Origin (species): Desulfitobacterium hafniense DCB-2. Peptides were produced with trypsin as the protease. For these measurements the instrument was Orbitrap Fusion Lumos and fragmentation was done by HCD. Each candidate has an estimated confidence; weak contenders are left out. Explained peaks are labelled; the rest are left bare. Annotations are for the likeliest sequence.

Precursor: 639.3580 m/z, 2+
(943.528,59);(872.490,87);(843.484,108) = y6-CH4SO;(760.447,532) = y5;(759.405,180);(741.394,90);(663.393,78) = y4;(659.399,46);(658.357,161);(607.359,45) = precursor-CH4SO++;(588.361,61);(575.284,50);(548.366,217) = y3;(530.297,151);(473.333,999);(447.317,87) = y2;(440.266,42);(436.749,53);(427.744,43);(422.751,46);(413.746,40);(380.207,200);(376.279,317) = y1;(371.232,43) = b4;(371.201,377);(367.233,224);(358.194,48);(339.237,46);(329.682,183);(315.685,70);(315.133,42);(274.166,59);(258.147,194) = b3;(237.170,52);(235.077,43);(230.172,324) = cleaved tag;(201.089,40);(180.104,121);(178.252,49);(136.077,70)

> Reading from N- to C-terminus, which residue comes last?
Lysine, written K.

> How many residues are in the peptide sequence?
Peptide length = 10 residues.

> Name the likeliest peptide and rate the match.
1. SGIIM(+15.99)PDTAK(+229.16) (99%)

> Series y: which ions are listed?
y1, y2, y3, y4 and y5.